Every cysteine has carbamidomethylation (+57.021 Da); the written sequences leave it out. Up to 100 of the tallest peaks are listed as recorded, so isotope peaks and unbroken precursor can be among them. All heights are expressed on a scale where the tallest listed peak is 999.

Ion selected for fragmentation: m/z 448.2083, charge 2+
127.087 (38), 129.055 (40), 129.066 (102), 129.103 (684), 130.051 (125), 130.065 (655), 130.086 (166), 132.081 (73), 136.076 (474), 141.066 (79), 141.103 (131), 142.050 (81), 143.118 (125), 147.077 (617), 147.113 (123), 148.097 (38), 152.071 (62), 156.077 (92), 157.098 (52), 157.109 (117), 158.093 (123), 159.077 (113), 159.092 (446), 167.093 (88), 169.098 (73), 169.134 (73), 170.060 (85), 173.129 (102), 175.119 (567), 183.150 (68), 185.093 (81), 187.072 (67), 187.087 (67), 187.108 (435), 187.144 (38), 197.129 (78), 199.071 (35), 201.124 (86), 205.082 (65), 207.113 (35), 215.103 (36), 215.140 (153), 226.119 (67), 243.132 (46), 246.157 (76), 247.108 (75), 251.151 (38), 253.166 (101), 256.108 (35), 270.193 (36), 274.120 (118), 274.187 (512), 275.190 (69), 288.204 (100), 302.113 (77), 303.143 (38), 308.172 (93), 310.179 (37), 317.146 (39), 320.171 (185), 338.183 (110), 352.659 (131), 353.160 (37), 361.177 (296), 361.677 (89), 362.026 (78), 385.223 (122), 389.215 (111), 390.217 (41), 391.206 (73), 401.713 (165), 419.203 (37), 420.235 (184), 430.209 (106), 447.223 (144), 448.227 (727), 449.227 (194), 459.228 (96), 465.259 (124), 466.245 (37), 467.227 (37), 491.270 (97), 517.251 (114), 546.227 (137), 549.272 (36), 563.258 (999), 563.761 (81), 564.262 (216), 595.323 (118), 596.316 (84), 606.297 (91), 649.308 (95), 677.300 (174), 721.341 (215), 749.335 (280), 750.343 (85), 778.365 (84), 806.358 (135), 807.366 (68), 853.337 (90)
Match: RYQDWGA
P(correct): 75%
Fragment annotation: [(129.066, "y(2)-H2O"), (136.076, "Imm-Y"), (147.077, "y(2)"), (159.092, "Imm-W"), (303.143, "b(2)-NH3"), (320.171, "b(2)"), (420.235, "a(3)"), (546.227, "b(4)-NH3"), (563.258, "b(4)"), (564.262, "b(4) M+1"), (721.341, "a(5)"), (749.335, "b(5)"), (750.343, "b(5) M+1"), (778.365, "a(6)"), (806.358, "b(6)"), (807.366, "b(6) M+1")]

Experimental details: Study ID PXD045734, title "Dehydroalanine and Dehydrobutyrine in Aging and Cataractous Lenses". In terms of species, the sample is from Homo sapiens. Recorded for this sample: material: lens fiber cells; extract: urea-insoluble fraction; lens region: inner nucleus. The enzyme used for digestion was trypsin. Fragmentation was carried out by HCD, with Q Exactive as the instrument.